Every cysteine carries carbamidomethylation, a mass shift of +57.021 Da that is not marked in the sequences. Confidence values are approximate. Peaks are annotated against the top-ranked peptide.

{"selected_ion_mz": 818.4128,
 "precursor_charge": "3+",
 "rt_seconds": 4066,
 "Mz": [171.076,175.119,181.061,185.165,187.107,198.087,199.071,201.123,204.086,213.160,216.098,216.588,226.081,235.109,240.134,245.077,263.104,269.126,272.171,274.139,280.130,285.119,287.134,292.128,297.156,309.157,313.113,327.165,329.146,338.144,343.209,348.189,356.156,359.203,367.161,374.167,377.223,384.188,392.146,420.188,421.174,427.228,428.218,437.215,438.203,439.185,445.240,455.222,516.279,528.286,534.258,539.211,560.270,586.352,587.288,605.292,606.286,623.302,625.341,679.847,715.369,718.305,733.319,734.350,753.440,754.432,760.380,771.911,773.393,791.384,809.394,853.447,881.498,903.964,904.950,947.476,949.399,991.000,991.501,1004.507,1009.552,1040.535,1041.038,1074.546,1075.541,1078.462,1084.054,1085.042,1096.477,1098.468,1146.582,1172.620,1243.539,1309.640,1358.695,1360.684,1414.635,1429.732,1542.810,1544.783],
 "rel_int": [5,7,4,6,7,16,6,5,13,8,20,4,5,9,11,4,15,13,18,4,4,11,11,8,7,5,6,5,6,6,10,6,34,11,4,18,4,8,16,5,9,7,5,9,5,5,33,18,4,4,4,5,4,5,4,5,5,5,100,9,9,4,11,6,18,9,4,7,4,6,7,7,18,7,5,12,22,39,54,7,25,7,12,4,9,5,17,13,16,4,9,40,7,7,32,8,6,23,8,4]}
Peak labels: none
Best hit: not identified
Neutral mass: 2452.217 Da

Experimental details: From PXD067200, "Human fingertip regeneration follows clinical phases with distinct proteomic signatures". The specimen is from Homo sapiens. Experimental condition: material: wound fluid; clinical group: fingertip amputation wound; treatment: silicone finger cap. Proteolysis was carried out with trypsin. The data come from Q Exactive HF.